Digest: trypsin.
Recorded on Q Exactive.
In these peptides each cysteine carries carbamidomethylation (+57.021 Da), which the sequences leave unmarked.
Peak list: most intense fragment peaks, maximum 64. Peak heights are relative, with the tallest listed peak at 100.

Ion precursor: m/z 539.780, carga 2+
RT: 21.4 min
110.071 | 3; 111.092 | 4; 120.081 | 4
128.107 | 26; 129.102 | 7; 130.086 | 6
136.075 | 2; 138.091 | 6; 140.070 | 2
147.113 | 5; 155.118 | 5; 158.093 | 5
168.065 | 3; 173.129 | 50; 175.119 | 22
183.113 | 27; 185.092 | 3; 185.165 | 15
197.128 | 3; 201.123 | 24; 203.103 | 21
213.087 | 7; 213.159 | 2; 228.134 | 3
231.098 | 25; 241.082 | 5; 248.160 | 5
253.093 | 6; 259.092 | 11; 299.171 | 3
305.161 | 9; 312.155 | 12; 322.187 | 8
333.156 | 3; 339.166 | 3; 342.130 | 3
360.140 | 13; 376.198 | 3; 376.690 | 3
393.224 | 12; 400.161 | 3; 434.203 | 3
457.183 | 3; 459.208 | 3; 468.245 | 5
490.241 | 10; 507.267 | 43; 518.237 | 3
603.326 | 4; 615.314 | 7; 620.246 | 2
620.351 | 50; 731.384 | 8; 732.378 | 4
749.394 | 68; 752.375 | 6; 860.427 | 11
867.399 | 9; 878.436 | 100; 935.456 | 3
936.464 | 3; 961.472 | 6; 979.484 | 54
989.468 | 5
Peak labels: y7 878.436; y6 749.394; y8 979.484; y5 620.351; a2 173.129; y4 507.267; b2-H2O 183.113; int(TE) 231.098; b2 201.123; y1 175.119; int(TE-CO) 203.103; int(TEE) 360.140; y3 393.224; b3-H2O 312.155; int(EE) 259.092; y7-H2O 860.427; y8 2+ 490.241; y2-NH3 305.161; y2 322.187; y6-H2O 731.384; int(TE-H2O) 213.087; y8-H2O 961.472; int(EE-H2O) 241.082; y1-NH3 158.093; imm(F) 120.081; y5-NH3 603.326; y3-NH3 376.198; int(IN) 228.134; int(INA) 299.171; int(TEE-H2O) 342.130; b4 459.208; int(NAF) 333.156
Proposed peptide: VTEEINAFR
Confidence: 0.99
Competing matches: -
PTMs: none
Monoisotopic mass: 1077.5455 Da
Intensity explained: 79%
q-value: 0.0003